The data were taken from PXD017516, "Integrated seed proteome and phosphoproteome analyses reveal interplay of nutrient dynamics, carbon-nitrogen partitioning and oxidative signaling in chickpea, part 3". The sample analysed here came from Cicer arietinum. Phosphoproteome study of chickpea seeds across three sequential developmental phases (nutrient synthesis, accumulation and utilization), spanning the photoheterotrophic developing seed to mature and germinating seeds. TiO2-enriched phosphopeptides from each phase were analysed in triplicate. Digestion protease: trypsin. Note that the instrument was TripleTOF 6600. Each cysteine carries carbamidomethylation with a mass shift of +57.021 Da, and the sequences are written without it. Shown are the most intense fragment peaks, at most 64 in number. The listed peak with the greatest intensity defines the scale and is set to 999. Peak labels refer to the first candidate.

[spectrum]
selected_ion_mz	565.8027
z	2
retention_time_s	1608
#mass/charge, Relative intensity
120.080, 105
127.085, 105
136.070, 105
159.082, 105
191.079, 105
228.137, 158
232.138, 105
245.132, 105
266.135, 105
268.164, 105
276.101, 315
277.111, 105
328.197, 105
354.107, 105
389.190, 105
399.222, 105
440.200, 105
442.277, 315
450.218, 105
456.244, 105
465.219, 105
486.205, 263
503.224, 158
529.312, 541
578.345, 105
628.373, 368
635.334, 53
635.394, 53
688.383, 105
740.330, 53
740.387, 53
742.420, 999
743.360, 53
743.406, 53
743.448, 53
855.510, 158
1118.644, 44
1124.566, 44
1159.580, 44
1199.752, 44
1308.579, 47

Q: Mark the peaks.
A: 232.138 [y2], 442.277 [y4], 529.312 [y5], 628.373 [y6], 742.420 [y7], 855.510 [y8], 276.101 [b3], 389.190 [b4], 503.224 [b5], 328.197 [y3-NH3], 486.205 [b5-NH3], 245.132 [int ML], 268.164 [int PIG]

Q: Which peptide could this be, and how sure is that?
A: SGMLNVSPIGR, probability 0.99

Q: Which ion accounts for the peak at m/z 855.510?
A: The peak at m/z 855.510 belongs to y8, i.e. the last 8 residues (LNVSPIGR), charge 1+.